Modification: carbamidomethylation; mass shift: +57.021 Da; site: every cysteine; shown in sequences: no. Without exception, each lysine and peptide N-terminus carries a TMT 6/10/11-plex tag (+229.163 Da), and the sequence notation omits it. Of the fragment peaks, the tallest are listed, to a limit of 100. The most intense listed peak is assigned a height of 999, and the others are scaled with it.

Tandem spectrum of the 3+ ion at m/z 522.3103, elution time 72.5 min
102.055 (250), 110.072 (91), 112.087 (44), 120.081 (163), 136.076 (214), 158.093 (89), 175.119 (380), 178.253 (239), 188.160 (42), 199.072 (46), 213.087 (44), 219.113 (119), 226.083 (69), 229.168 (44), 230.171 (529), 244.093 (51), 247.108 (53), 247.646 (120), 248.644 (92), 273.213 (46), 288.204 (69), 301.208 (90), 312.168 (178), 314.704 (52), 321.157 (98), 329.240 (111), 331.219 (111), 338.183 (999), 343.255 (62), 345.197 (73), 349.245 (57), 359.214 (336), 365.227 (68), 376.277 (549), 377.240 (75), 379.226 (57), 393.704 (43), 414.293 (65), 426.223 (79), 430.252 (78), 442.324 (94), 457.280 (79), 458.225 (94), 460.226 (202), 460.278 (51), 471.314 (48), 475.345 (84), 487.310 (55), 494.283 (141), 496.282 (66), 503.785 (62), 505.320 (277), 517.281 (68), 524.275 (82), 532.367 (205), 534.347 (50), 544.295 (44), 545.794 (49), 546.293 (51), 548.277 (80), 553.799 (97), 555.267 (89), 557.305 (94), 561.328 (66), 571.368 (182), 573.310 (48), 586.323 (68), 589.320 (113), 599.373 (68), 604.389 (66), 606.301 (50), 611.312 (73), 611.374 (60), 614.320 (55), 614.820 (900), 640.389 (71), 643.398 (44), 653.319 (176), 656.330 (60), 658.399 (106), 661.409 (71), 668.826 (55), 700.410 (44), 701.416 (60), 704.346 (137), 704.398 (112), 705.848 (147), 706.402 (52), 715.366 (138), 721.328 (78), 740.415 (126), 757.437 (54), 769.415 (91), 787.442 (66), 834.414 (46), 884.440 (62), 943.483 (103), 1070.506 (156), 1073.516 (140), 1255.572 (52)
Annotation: 376.277 (y1), 475.345 (y2), 532.367 (y3), 661.409 (y4), 314.704 (b3²⁺), 757.437 (b4), 379.226 (b4²⁺), 517.281 (b6²⁺), 545.794 (b7²⁺), 643.398 (y4-H2O), 611.374 (b3-NH3), 740.415 (b4-NH3), 586.323 (b8-H2O²⁺), 102.055 (E immonium), 112.087 (R-NH3 immonium), 120.081 (F immonium), 230.171 (tag ion), 546.293 (b7²⁺ M+1)
ID: RIEEFEGVK - probable
Mods: only the fixed ones
Formula: C65[13C]8H119N15[15N]2O20
Monoisotopic mass: 1563.9026 Da
Precursor error: +4.1 ppm
Intensity explained: 21%
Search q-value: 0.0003
From protein: Bifunctional protein PyrR (pyrR, B8FT14)
Location: 55-63

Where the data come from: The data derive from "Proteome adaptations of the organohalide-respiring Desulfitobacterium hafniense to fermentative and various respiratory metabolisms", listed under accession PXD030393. The material is from Desulfitobacterium hafniense DCB-2. Conditions of this sample: strain: DCB-2; material: cells; extract: OFF-Gel peptide fraction; fraction: 01. Protease for the digest: trypsin. Run on Orbitrap Fusion Lumos, fragmented with HCD.